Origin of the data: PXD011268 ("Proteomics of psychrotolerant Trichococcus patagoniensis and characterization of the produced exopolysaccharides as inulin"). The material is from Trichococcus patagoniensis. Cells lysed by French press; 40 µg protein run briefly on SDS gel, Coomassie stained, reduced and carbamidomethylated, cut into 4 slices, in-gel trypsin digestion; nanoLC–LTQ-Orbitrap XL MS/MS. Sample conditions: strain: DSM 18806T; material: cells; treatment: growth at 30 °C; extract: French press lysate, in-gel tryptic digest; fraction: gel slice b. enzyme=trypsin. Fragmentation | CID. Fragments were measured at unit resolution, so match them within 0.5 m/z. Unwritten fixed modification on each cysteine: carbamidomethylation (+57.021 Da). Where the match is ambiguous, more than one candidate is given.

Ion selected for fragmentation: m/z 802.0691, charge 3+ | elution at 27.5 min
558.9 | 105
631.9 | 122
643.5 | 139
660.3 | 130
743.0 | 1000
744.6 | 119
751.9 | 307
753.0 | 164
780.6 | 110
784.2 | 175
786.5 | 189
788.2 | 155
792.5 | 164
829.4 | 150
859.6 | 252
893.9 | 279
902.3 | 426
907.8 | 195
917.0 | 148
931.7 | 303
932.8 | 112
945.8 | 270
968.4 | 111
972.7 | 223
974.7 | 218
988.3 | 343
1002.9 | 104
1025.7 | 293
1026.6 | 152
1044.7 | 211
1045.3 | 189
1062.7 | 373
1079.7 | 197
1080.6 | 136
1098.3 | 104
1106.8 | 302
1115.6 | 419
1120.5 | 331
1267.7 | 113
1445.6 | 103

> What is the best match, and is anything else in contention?
1) DKESQTVNAM[Oxidation]PATISELQQAAR 99%

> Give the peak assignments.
{"b14-H2O^2+ or y14-H2O^2+": 743.0, "y8 or b8": 902.3, "b21^2+": 1115.6, "b10": 1120.5, "y14^2+ or b14^2+": 751.9, "b16^2+": 859.6, "y18^2+": 972.7, "b19^2+": 1044.7, "b20^2+": 1079.7, "b15-H2O^2+": 786.5, "b7": 788.2, "y10^2+": 558.9}

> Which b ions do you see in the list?
b7, b10, b16, b19, b20 and b21.

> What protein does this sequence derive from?
Cell division protein ZapA (C8U37_109130, A0A2T5IKL0), residues 180 to 201.

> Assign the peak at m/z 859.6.
The ion b16^2+ gives the peak at m/z 859.6; it corresponds to the first 16 residues (DKESQTVNAMPATISE), charge 2+.

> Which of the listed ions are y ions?
y10 and y18.